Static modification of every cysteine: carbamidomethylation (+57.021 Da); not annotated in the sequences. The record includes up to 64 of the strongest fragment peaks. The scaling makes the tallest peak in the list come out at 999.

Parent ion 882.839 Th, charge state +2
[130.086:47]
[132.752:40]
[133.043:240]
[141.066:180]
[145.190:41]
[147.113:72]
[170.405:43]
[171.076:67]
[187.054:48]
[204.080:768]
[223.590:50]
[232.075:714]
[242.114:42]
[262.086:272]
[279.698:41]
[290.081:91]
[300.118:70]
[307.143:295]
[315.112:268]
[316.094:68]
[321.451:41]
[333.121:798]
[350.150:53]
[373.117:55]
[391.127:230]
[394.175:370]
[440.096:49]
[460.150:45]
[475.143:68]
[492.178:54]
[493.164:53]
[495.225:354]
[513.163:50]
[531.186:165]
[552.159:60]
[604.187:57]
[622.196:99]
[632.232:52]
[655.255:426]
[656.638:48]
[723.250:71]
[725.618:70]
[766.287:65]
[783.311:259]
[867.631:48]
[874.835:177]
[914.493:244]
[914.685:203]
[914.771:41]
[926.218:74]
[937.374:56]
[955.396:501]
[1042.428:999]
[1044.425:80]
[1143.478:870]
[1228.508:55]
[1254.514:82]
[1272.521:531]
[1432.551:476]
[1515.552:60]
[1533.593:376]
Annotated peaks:
- 147.113: y1 +K
- 307.143: y2 +C
- 394.175: y3 +S
- 495.225: y4 +T
- 655.255: y5 +C
- 783.311: y6 +Q
- 955.396: y8 +AT
- 1042.428: y9 +S
- 1143.478: y10 +T
- 1272.521: y11 +E
- 1432.551: y12 +C
- 1533.593: y13 +T
- 232.075: b2 +CA
- 333.121: b3 +T
- 622.196: b5 +CE
- 723.250: b6 +T
- 130.086: y1-NH3
- 766.287: y6-NH3
- 1254.514: y11-H2O
- 315.112: b3-H2O
- 475.143: b4-H2O
- 604.187: b5-H2O
- 133.043: a1
- 204.080: a2
- 262.086: internal TC
- 290.081: internal CE
- 373.117: internal TCE-H2O
- 391.127: internal TCE
- 492.178: internal TCET
Rank 1: CATCETSATQCTSCK (99%)
Modified residues: only the fixed ones | Formula: C64H109N21O29S4 | Theoretical neutral mass: 1763.6583 Da | Bonds covered: 12 of 14 | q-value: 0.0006 | Species: Giardia intestinalis | Observed mass: 1763.663 Da | Peptide ends: one end was not made by the enzyme

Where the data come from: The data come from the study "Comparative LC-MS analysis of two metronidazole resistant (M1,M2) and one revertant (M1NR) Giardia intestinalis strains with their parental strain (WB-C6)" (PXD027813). Source species: Giardia lamblia ATCC 50803. Sample details: material: trophozoite cells; medium: TYI-S-33; strain: WB-C6; genotype: parental, metronidazole sensitive. The digesting enzyme was trypsin. Note that the data were acquired on Q Exactive Plus with HCD fragmentation.